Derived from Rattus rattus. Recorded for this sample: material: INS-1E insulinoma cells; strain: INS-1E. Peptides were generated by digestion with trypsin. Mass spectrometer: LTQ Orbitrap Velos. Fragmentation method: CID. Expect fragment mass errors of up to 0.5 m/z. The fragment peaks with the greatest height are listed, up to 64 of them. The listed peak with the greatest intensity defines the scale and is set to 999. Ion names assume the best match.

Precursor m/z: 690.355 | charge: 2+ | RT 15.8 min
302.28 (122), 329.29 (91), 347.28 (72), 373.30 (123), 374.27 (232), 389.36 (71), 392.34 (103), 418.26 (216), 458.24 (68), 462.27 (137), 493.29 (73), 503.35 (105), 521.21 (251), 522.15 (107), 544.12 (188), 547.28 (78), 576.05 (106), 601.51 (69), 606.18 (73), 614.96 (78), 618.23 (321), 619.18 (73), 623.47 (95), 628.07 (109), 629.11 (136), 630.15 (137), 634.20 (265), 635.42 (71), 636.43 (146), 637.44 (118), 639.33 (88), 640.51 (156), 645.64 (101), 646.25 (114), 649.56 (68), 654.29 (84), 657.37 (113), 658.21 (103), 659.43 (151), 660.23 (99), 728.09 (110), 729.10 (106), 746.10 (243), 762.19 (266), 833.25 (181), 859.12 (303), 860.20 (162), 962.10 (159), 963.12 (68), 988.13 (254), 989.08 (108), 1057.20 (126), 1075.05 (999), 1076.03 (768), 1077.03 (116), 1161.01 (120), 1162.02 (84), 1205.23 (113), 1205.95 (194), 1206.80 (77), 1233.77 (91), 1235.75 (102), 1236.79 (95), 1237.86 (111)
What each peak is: 547.28 y4 | 618.23 y5 | 746.10 y6 | 859.12 y7 | 988.13 y8 | 521.21 b2 | 634.20 b3 | 762.19 b4 | 833.25 b5 | 1205.23 b8 | 728.09 y6-H2O | 493.29 a2 | 606.18 a3 | 522.15 b2 isotope | 619.18 y5 isotope | 860.20 y7 isotope | 989.08 y8 isotope
Likeliest peptide: (itraq8)-SEIQAEQDR 0.99
Formula: C49[13C]7H94N17[15N]O22 | Monoisotopic mass: 1378.6995 Da | Backbone bonds with an ion: 6 of 8 | From protein: MICOS complex subunit Mic60 (Immt, Q3KR86) | Location: 410-418 | Neutral mass: 1378.695 Da